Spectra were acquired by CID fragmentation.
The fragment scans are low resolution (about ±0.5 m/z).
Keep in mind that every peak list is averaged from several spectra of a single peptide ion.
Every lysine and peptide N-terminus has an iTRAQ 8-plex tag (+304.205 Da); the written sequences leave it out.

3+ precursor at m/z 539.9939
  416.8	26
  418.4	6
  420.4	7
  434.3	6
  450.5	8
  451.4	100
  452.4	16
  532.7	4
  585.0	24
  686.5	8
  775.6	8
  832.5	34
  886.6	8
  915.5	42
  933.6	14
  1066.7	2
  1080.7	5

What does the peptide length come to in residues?
9 residues.

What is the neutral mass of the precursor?
Mass (neutral) 1616.960 Da, computed as (m/z − 1.00728) × 3.

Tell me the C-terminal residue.
K, lysine.

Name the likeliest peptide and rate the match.
DVTIVTFSK
Conf.: 0.99

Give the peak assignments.
451.4 = y1+; 420.4 = b1+; 832.5 = b5+; 416.8 = b5++; 933.6 = b6+; 1080.7 = b7+; 915.5 = b6-H2O+; 452.4 = y1+ isotope

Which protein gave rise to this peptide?
Pyruvate dehydrogenase E1 component subunit beta-1, mitochondrial (PDH2, Q38799), residues 239 to 247.